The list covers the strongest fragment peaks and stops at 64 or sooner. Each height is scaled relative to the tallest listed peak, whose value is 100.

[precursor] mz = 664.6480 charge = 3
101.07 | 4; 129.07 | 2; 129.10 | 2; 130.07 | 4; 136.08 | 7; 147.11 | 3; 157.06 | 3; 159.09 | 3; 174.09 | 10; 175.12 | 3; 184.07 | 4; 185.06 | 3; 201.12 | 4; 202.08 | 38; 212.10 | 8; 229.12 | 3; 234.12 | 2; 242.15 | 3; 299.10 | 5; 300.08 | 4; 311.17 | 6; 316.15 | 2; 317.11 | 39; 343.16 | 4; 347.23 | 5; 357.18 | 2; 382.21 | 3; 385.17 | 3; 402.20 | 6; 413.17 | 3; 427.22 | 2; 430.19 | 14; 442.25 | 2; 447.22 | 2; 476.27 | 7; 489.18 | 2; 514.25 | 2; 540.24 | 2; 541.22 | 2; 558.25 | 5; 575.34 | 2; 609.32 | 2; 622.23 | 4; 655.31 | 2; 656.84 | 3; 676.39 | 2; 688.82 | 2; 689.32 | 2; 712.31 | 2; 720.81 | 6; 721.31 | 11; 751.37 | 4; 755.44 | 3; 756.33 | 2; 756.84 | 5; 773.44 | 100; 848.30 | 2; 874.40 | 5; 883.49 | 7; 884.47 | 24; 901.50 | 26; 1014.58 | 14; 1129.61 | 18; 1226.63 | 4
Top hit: VAPNVAPGGTYYM(ox)EDVHR - 90%
PTMs: oxidation on M13
Elemental formula: C87H130N24O28S
Monoisotopic mass: 1990.9207 Da
Error: +0.7 ppm
Backbone bonds with an ion: 5 of 17
Protein match: Dihydroxy-acid dehydratase (ilvD, D6B7D4)
Species: Streptomyces albidoflavus
Measured neutral mass: 1990.922 Da
Ions assigned: {"Imm-Y": 136.08, "y1": 175.12, "b4": 382.21, "y5": 655.31, "y12-CH4SO++": 688.82, "y12-CH4SO++ 13C": 689.32, "y12-NH3++": 712.31, "y12++": 720.81, "y13++": 756.33}

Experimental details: The enzyme used for digestion was trypsin. Data were collected with HCD fragmentation on Orbitrap Exploris 480.